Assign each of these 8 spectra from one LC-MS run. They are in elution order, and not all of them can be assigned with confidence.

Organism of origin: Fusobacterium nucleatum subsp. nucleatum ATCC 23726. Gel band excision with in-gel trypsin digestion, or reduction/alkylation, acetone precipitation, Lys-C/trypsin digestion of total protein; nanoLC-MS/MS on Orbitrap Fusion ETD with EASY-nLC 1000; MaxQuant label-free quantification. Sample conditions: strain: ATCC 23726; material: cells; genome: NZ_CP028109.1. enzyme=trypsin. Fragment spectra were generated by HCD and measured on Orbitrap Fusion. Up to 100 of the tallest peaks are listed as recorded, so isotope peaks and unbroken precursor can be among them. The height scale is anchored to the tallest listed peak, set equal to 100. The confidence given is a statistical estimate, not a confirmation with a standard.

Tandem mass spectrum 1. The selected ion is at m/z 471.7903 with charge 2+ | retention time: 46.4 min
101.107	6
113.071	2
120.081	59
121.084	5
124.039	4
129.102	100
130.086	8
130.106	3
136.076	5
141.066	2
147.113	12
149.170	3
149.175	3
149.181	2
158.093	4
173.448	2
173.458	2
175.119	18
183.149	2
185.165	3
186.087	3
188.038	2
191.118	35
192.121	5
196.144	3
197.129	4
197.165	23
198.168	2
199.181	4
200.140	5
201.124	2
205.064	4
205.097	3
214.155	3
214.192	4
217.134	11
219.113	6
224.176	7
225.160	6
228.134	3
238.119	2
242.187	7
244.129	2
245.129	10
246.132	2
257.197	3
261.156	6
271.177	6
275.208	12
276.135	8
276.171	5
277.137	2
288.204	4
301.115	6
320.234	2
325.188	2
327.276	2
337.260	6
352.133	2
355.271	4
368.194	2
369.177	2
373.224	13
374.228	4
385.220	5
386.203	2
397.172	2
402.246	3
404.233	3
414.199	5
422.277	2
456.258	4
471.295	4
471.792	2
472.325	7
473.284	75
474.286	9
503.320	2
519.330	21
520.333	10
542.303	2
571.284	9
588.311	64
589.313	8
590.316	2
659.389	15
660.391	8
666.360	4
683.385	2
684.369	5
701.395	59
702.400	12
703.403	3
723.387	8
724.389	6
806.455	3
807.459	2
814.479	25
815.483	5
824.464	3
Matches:
* KLIN[+0.9840]ANIR: 80%
* KLINAN[+0.9840]IR: 15%
Peak annotations for the first candidate: a1 (101.107), y1-17 (158.093), y1 (175.119), a2 (214.192), b2-18 (224.176), b2-17 (225.160), b2 (242.187), y2-17 (271.177), y2 (288.204), int(N[+0.9840]AN) (301.115), a3 (327.276), b3-18 (337.260), b3 (355.271), y3-17 (385.220), y3 (402.246), int(IN[+0.9840]AN) (414.199), y4-17 (456.258), precursor(2+) (471.792), y5-17 (571.284), y5 (588.311), y5+i (589.313), y5+2i (590.316), y6-17 (684.369), y6 (701.395), y6+i (702.400), y6+2i (703.403), y7 (814.479), y7+i (815.483)

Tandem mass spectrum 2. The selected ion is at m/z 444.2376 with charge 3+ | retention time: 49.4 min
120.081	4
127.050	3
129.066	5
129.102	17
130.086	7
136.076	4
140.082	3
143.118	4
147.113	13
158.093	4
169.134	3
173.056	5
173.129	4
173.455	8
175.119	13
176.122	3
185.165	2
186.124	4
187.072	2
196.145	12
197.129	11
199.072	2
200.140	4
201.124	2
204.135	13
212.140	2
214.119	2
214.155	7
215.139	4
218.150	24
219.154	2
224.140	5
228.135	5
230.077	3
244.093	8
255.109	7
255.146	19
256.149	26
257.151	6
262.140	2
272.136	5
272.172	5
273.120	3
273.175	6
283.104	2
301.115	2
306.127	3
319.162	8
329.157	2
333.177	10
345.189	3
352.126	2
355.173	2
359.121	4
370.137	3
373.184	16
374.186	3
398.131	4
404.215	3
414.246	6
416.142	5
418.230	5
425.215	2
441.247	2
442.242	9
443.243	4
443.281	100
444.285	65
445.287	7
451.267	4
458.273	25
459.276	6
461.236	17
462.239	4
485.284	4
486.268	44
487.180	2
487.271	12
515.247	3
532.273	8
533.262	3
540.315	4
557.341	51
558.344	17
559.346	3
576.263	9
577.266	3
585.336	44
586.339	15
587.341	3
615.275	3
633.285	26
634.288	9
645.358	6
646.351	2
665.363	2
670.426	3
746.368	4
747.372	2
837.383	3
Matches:
* RDTLVIGN[+0.9840]GADAK: 99%
PTMs: deamidation on N8
Matched intensity: 48%
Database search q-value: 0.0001
Stretches of unproven order: R1-D2
Peak annotations: y1-18 (129.102), y1-17 (130.086), y1 (147.113), y2-18 (200.140), y2-17 (201.124), y2 (218.150), y2+i (219.154), int(GN[+0.9840]G) (230.077), int(N[+0.9840]GA) (244.093), b2-17 (255.109), b2 (272.136), int(GN[+0.9840]GA) (301.115), y3 (333.177), a3 (345.189), b3-18 (355.173), int(N[+0.9840]GAD) (359.121), b3 (373.184), b3+i (374.186), y4 (404.215), a4 (458.273), a4+i (459.276), y5 (461.236), y5+i (462.239), b4 (486.268), b4+i (487.271), a5 (557.341), a5+i (558.344), a5+2i (559.346), y6 (576.263), y6+i (577.266), b5 (585.336), b5+i (586.339), b5+2i (587.341), y7-18 (615.275), y7 (633.285), y7+i (634.288), y8 (746.368), y8+i (747.372)

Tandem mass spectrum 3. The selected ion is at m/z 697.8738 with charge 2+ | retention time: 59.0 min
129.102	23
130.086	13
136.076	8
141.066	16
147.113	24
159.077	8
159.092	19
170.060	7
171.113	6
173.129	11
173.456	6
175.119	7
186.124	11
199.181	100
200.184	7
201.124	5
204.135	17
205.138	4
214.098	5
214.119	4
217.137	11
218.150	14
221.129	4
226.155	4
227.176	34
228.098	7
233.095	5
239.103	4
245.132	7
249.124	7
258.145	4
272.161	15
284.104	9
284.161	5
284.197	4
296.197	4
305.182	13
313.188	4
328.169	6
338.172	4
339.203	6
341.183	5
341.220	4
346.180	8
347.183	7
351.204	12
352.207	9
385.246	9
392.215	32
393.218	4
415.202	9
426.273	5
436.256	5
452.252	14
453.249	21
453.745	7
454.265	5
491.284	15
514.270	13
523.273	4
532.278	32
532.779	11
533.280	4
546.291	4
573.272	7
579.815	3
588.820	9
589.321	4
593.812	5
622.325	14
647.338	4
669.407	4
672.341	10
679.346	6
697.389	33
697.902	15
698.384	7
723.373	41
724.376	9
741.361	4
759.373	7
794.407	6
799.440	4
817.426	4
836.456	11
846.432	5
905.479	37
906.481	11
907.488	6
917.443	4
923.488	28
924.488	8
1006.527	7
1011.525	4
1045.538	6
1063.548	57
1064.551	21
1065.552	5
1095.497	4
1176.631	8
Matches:
* [+57.0215]-LLGMSITMVSSAK: 75%
* LLGM[+57.0215]SITMVSSAK: 10%
Peak annotations for the first candidate: y1-18 (129.102), y1-17 (130.086), y1 (147.113), b1 (171.113), y2-17 (201.124), y2 (218.150), b2 (284.197), y3 (305.182), int(ITM-18) (328.169), b3 (341.220), int(ITM) (346.180), y4 (392.215), y4+i (393.218), y5 (491.284), y6 (622.325), y7 (723.373), y7+i (724.376), y8 (836.456), y9-18 (905.479), y9-18+i (906.481), y9-18+2i (907.488), y9 (923.488), y9+i (924.488)

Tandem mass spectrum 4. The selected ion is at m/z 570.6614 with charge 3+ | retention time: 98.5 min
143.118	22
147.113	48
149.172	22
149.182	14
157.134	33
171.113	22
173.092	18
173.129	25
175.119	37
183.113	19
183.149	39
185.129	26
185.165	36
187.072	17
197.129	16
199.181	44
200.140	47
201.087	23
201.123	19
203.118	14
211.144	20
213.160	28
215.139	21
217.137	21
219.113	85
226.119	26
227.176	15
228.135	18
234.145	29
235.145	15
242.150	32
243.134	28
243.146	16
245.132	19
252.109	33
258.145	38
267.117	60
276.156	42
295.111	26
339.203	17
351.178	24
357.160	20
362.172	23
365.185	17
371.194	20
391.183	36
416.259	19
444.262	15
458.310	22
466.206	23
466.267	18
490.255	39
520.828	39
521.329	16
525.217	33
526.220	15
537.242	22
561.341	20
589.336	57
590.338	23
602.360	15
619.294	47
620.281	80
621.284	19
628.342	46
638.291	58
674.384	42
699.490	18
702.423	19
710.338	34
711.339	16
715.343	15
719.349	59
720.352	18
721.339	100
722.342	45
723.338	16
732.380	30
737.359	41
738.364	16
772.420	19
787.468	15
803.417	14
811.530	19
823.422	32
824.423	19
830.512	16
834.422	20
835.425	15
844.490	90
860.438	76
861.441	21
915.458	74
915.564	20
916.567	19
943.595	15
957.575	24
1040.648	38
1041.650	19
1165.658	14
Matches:
* YMIVYPLQNVITKK: 85%
* none of these: 15%
PTMs: none
Matched intensity: 10%
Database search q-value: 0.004
Stretches of unproven order: Y1-M2, I3-V4, Q8-K13
Peak annotations: y1 (147.113), a2 (267.117), b2 (295.111), y9(2+) (520.828), y9(2+)+i (521.329), y10(2+) (602.360), y7 (830.512), y8 (943.595), y9 (1040.648), y9+i (1041.650)

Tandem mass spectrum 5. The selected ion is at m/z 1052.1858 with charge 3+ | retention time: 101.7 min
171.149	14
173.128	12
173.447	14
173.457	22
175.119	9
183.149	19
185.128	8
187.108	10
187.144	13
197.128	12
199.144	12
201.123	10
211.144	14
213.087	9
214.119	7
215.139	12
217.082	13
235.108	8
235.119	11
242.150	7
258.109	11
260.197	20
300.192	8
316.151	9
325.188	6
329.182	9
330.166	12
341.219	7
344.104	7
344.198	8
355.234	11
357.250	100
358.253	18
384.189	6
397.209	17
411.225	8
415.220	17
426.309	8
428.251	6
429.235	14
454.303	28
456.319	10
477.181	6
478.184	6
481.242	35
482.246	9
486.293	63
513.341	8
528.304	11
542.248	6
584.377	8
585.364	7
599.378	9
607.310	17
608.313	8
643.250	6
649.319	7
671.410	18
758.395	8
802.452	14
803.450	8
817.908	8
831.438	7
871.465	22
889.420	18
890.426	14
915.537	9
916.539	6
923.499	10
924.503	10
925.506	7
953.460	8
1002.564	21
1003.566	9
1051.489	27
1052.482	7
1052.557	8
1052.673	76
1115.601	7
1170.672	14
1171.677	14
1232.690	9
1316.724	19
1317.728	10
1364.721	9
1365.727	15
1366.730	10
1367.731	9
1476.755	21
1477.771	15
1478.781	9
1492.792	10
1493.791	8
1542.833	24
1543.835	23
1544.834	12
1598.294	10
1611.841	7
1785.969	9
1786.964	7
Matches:
* VVSEITESN[+0.9840]GSSSQASIC[+57.0215]GGSLSLMSAGVPIK at M+1: 70%
* VVSEITESNGSSSQASIC[+57.0215]GGSLSLMSAGVPIK at M+2: 15%
* none of these: 15%
Peak annotations for the first candidate: a2 (171.149), b2 (199.144), y2 (260.197), int(VSE) (316.151), int(AGVP) (325.188), int(SEI) (330.166), y3 (357.250), y3+i (358.253), b4-18 (397.209), b4 (415.220), int(VSEI) (429.235), y4 (456.319), y5 (513.341), b5 (528.304), y6 (584.377), y7 (671.410), b7 (758.395), y8 (802.452), y8+i (803.450), y9 (915.537), y9+i (916.539), y10 (1002.564), y10+i (1003.566), y14 (1316.724), y14+i (1317.728), y15 (1476.755), y15+i (1477.771), y15+2i (1478.781)

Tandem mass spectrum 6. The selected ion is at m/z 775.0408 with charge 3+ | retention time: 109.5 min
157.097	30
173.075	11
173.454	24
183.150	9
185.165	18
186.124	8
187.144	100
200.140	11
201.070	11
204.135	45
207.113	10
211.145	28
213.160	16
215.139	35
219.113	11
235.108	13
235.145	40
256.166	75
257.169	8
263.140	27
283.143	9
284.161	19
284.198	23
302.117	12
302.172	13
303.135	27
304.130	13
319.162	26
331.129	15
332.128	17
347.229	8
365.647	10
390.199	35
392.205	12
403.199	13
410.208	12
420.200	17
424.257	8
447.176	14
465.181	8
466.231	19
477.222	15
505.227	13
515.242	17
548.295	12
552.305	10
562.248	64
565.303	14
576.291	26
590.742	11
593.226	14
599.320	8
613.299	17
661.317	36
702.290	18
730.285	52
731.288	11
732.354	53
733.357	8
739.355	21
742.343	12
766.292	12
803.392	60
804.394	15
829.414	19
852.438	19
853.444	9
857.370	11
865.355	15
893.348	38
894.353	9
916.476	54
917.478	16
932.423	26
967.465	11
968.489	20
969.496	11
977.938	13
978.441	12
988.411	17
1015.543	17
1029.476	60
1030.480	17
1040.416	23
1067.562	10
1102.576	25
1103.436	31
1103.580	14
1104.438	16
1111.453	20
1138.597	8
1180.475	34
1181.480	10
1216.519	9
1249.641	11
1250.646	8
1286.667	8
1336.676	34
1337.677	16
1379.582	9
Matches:
* GVVLPAGGHGVYIN[+0.9840]MDEFFDGK: 99%
PTMs: deamidation on N14
Matched intensity: 17%
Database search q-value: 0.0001
Stretches of unproven order: G1-V2, P5-V11, G21-K22
Peak annotations: b2 (157.097), y2-18 (186.124), y2 (204.135), b3 (256.166), b3+i (257.169), y3 (319.162), y4 (466.231), y5 (613.299), y6 (742.343), y7 (857.370), y18(2+) (977.938), y18(2+)+i (978.441), y8 (988.411), y9 (1103.436), y9+i (1104.438), y10 (1216.519), y11 (1379.582)

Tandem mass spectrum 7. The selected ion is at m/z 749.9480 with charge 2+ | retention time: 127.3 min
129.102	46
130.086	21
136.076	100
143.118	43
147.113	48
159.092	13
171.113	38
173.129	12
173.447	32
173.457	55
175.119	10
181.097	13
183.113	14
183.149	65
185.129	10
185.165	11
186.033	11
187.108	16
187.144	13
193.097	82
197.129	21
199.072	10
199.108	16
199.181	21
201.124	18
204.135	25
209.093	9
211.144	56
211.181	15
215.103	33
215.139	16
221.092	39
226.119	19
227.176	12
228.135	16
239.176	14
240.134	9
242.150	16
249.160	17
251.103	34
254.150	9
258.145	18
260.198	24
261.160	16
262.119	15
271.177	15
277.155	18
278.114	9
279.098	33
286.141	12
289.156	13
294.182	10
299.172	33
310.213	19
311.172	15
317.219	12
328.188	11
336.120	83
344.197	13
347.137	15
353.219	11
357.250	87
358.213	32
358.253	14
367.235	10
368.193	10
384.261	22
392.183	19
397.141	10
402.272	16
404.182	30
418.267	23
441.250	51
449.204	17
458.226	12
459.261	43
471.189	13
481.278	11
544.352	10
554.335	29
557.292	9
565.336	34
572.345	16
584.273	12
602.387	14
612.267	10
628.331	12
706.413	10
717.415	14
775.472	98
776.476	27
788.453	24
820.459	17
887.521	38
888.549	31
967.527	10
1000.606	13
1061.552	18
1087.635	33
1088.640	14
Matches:
* GIAGLSIVADSLAAIK: 99%
PTMs: none
Matched intensity: 20%
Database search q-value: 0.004
Stretches of unproven order: G1-I2, S11-L12
Peak annotations: y1-18 (129.102), y1-17 (130.086), a2 (143.118), y1 (147.113), b2 (171.113), b3 (242.150), y2 (260.198), a4 (271.177), b4 (299.172), y4-18 (384.261), y4 (402.272), b6-18 (481.278), y6 (602.387), y7 (717.415), y8 (788.453), y9 (887.521), y10 (1000.606), y11 (1087.635), y11+i (1088.640)

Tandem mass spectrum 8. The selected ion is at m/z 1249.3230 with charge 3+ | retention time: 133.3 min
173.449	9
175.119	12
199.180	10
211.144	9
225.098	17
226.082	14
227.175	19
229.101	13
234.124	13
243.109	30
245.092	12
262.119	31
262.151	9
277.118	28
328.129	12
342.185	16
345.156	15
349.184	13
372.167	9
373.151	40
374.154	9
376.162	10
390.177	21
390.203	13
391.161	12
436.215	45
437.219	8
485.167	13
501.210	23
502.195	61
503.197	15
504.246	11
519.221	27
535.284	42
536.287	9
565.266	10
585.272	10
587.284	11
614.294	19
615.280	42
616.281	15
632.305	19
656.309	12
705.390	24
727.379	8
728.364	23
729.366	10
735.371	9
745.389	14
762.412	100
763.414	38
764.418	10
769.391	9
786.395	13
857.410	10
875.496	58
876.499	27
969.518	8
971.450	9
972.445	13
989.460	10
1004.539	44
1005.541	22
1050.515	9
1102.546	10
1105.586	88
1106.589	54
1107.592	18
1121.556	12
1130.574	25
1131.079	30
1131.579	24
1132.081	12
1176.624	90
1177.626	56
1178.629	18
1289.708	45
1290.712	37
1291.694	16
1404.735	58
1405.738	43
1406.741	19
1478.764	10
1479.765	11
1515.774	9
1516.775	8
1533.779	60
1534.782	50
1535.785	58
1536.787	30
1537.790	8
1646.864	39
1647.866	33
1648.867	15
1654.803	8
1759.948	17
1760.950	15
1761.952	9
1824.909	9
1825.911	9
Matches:
* NFNPLMATAADVVIVEALEIVPAGSLSPEH[+57.0215]LDISR: 35%
* none of these: 65%
Peak annotations: y1 (175.119), a2 (234.124), b2-17 (245.092), b2 (262.119), y2 (262.151), b3 (376.162), y14 (1535.785), y14+i (1536.787), y14+2i (1537.790)